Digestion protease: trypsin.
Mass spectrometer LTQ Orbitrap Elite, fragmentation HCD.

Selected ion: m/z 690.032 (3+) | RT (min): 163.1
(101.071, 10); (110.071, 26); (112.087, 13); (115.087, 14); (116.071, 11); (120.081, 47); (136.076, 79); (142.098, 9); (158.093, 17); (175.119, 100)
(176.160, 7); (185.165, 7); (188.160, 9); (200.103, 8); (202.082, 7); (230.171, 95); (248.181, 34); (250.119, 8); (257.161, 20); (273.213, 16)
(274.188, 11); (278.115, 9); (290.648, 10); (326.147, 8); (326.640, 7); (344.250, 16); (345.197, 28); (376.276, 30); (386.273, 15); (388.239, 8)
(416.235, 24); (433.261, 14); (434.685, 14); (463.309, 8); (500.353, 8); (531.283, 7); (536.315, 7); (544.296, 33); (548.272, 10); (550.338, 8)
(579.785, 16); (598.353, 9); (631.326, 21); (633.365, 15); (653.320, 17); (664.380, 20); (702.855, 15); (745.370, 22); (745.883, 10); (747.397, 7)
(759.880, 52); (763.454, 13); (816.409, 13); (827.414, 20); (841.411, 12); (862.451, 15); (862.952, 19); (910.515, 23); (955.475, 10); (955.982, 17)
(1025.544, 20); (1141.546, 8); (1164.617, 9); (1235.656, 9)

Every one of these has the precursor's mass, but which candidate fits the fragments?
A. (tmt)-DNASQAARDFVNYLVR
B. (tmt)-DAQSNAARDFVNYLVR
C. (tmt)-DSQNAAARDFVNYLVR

Candidate B: (tmt)-DAQSNAARDFVNYLVR. Matched b and y ions: 16 for A, 19 for B and 16 for C.

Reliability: 99%
What each peak is: imm(Q) at 101.07, imm(R-NH3) at 112.09, imm(F) at 120.08, imm(Y) at 136.08, y1-NH3 at 158.09, y1 at 175.12, internal AQ at 200.10, internal SN at 202.08, intact tag at 230.17, internal NY-CO at 250.12, y2-NH3 at 257.16, y2 at 274.19, internal NY at 278.12, b1 at 345.20, a2 at 388.24, b2 at 416.24, b3 at 544.30, y4 at 550.34, b9++ at 579.79, b4 at 631.33, b10++ at 653.32, y5 at 664.38, b11++ at 702.86, b5 at 745.37, b12++ at 759.88, y6 at 763.45, b6 at 816.41, b13++ at 841.41, y15++ at 862.45, y15++ isotope at 862.95, y7 at 910.52, y8 at 1025.54, b9-NH3 at 1141.55, y9-NH3 at 1164.62, y10-NH3 at 1235.66